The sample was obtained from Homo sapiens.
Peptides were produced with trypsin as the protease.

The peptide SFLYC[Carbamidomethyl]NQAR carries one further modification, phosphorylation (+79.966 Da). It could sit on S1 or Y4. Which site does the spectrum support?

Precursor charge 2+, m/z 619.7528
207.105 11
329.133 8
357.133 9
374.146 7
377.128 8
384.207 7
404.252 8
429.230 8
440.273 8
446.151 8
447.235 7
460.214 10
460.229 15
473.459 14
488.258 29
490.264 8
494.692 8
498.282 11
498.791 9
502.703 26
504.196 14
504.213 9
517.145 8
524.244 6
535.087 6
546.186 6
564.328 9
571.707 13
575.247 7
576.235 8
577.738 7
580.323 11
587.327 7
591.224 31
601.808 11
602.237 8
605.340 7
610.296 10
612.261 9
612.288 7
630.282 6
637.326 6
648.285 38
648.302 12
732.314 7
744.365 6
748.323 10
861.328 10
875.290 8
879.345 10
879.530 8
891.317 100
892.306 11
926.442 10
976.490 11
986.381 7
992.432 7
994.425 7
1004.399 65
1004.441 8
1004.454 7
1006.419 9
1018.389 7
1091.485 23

Site: Y4. Peptide: SFLY[Phospho]C[Carbamidomethyl]NQAR. On the basis of y7^2 at 502.703, y6 at 891.317 and y7 at 1004.399, the site that fits is Y4, not S1.

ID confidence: almost certain, 99%
Matched peaks: y6 891.317, y7 1004.399, y5 648.285, b4 591.224, y4 488.258, y7^2 502.703, y8^2 576.235